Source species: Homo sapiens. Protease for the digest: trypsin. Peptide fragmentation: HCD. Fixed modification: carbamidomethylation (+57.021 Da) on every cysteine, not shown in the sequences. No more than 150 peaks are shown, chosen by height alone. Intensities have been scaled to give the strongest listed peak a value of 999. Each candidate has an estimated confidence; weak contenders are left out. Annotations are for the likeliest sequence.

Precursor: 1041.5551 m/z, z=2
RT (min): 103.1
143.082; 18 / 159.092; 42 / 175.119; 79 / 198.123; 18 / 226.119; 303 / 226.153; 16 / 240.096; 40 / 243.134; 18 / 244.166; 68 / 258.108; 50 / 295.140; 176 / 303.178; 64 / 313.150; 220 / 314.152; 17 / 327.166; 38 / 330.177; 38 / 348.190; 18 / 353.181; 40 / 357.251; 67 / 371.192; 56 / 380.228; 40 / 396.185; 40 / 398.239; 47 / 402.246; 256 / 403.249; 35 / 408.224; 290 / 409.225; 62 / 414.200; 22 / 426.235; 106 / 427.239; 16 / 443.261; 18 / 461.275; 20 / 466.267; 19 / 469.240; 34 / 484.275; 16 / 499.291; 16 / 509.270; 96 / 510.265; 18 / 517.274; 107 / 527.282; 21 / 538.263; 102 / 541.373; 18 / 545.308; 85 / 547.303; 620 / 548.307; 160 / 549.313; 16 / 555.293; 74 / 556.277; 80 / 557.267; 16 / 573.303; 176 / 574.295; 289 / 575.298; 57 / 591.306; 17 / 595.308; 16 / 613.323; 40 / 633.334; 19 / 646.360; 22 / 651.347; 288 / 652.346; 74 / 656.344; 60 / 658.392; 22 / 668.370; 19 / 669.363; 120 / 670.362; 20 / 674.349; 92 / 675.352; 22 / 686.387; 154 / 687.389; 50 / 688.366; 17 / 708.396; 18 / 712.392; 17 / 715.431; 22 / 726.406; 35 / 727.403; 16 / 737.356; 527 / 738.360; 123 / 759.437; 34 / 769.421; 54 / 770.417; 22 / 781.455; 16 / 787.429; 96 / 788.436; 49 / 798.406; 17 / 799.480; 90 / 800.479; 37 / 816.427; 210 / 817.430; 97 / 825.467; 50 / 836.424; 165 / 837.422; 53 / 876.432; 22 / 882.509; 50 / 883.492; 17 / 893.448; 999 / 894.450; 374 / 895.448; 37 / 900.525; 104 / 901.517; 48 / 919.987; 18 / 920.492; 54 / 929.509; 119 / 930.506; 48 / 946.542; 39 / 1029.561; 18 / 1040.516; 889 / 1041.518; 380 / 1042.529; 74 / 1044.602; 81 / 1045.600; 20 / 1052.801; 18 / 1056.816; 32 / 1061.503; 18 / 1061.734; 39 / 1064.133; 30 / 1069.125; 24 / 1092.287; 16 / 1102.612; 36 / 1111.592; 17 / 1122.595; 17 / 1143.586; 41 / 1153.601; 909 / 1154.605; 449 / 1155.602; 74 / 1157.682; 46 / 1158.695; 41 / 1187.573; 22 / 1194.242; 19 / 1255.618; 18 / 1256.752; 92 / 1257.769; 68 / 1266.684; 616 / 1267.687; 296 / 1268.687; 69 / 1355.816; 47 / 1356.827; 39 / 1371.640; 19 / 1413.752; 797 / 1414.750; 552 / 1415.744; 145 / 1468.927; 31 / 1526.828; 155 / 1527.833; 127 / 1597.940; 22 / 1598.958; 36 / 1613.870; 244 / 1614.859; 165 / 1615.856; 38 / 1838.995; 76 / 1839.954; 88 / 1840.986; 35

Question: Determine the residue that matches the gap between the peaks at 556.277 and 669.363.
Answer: Between the peaks lies a gap of 113.086, matching leucine or isoleucine (L/I), for which the residue mass is 113.084.

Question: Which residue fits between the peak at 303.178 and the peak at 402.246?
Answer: Delta = 99.068; match: valine (V) (residue mass 99.068).

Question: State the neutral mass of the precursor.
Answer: 2081.096 Da, found by subtracting 1.00728 from the m/z and multiplying the difference by 2.

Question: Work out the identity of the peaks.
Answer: 175.119 [y1], 303.178 [y2], 402.246 [y3], 517.274 [y4], 574.295 [y5], 737.356 [y6], 836.424 [y7], 893.448 [y8], 1153.601 [y10], 1266.684 [y11], 1413.752 [y12], 1526.828 [y13], 1613.870 [y14], 1838.995 [y16], 919.987 [y16++], 143.082 [b1], 469.240 [b4], 556.277 [b5], 669.363 [b6], 816.427 [b7], 929.509 [b8], 557.267 [y5-NH3], 876.432 [y8-NH3], 226.119 [b2-H2O], 538.263 [b5-H2O], 651.347 [b6-H2O], 798.406 [b7-H2O], 788.436 [a7], 901.517 [a8], 295.140 [int PQS-H2O], 313.150 [int PQS], 327.166 [int TPQ], 348.190 [int SLF], 414.200 [int TPQS], 426.235 [int PQSL], 461.275 [int SLFI], 573.303 [int PQSLF], 686.387 [int PQSLFI], 314.152 [int PQS isotope], 403.249 [y3 isotope], 427.239 [int PQSL isotope], 575.298 [y5 isotope], 652.346 [b6-H2O isotope], 670.362 [b6 isotope], 687.389 [int PQSLFI isotope], 738.360 [y6 isotope], 817.430 [b7 isotope], 837.422 [y7 isotope], 894.450 [y8 isotope], 895.448 [y8 2nd isotope], 930.506 [b8 isotope], 1154.605 [y10 isotope], 1155.602 [y10 2nd isotope], 1267.687 [y11 isotope], 1268.687 [y11 2nd isotope], 1414.750 [y12 isotope], 1415.744 [y12 2nd isotope], 1527.833 [y13 isotope]

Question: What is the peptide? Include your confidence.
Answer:
1. [+43.0058]-VTPQSLFILFGVYGDVQR, confident

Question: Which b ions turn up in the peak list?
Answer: b1, b4, b5, b6, b7 and b8.

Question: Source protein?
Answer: Polypyrimidine tract-binding protein 1 (PTBP1, P26599), residues 375 to 392.

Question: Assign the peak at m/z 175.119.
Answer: The signal at m/z 175.119 corresponds to y1, namely the last residue (R), charge 1+.

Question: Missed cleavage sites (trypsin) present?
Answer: There are none.